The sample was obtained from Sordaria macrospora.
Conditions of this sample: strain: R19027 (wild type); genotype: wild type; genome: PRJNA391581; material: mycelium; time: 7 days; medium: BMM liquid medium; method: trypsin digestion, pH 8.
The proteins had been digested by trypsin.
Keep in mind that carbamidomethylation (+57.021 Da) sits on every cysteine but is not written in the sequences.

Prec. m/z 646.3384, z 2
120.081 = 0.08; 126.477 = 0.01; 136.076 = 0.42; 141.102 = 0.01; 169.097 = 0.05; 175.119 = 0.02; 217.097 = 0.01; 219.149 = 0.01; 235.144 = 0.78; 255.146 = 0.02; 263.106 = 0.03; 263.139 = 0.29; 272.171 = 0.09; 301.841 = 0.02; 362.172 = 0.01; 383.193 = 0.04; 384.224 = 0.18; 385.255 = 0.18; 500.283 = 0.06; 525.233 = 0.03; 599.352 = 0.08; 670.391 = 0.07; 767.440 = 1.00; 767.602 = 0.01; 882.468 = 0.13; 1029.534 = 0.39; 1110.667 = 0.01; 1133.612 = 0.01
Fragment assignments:
* 175.119 = y1
* 272.171 = y2
* 385.255 = y3
* 500.283 = y4
* 599.352 = y5
* 670.391 = y6
* 767.440 = y7
* 384.224 = y7^2
* 882.468 = y8
* 1029.534 = y9
* 263.139 = b2
* 525.233 = b4
* 255.146 = y2-17
* 235.144 = a2
* 141.102 = int(PA-28)
* 169.097 = int(PA)
* 362.172 = int(VFD)
* 383.193 = int(DPAV)
* 120.081 = F immonium
* 136.076 = Y immonium
Peptide: YVFDPAVDIPR
Certainty: very strong
Runners-up: none close
Mods: none; Molecular formula: C61H90N14O17; Monoisotopic mass: 1290.6608 Da; Precursor error: +1.1 ppm; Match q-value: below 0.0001; Organism: Sordaria macrospora; Observed mass: 1290.662 Da; Order not fixed by the main ion series: Y1-V2